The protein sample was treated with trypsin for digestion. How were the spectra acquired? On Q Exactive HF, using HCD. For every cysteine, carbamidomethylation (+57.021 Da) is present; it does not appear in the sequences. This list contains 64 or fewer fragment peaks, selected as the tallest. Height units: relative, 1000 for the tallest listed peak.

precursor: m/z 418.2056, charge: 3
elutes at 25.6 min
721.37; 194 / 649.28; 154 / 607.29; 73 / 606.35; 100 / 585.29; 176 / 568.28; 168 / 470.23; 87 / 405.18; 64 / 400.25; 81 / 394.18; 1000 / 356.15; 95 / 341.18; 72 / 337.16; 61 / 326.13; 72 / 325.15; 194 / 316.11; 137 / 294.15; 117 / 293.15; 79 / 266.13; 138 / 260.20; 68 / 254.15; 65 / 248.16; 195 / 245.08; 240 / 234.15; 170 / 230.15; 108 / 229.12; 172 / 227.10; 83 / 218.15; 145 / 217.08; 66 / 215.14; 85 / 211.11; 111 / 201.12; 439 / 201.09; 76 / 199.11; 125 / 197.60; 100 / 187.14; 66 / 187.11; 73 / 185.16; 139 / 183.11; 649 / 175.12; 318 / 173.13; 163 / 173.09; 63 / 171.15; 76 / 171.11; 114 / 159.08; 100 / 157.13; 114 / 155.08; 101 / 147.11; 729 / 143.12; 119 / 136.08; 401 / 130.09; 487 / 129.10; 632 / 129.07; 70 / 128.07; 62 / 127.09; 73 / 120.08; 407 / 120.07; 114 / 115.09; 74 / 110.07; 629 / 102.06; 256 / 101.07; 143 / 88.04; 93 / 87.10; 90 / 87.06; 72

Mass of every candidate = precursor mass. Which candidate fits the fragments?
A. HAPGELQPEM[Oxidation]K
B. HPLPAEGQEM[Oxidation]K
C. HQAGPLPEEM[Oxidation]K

It's C: HQAGPLPEEM[Oxidation]K. In terms of matched b and y ions, the counts are 2 for A, 2 for B and 8 for C.

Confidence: 99%
Fragment matches: 147.11 y1 +K; 294.15 y2 +M[Oxidation]; 649.28 y5 +PEE; 325.15 y5++; 266.13 b2 +HQ; 337.16 b3 +A; 394.18 b4 +G; 197.60 b4++; 129.10 y1-H2O; 130.09 y1-NH3; 230.15 y2-CH4SO; 405.18 y3-H2O; 585.29 y5-CH4SO; 293.15 y5-CH4SO++; 356.15 internal PEE; 101.07 imm Q; 102.06 imm E; 110.07 imm H